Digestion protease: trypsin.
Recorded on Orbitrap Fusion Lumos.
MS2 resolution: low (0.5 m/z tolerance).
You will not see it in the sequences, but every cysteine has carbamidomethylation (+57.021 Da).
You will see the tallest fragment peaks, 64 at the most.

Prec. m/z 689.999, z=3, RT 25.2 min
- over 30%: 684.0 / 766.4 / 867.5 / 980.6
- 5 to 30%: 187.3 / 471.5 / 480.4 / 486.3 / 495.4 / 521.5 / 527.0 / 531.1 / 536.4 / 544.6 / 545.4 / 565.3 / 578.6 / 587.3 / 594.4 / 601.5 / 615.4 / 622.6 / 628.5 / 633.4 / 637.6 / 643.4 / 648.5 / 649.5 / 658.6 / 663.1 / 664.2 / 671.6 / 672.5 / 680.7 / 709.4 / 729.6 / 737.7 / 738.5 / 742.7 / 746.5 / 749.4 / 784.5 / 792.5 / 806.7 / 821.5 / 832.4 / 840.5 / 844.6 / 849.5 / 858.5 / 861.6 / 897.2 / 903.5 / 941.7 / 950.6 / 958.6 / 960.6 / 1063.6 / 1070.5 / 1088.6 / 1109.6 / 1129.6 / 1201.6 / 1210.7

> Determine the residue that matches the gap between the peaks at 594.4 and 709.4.
A difference of 115.0 is observed; it matches aspartate (D), residue mass 115.0.

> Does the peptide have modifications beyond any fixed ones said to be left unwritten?
No, nothing to report.

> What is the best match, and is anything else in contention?
* DKKNQDETELTGDVNYAK, probability 99%

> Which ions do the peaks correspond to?
y4 = 495.4; y5 = 594.4; y6 = 709.4; y7 = 766.4; y8 = 867.5; y9 = 980.6; y10 = 1109.6; y11 = 1210.7; b4 = 486.3; b7 = 858.5; b8^2+ = 480.4; b9 = 1088.6; b10 = 1201.6; b10^2+ = 601.5; b12^2+ = 680.7; b15^2+ = 844.6; y7-17 = 749.4; b9-18 = 1070.5; b12-18^2+ = 671.6; precursor-18^3+ = 684.0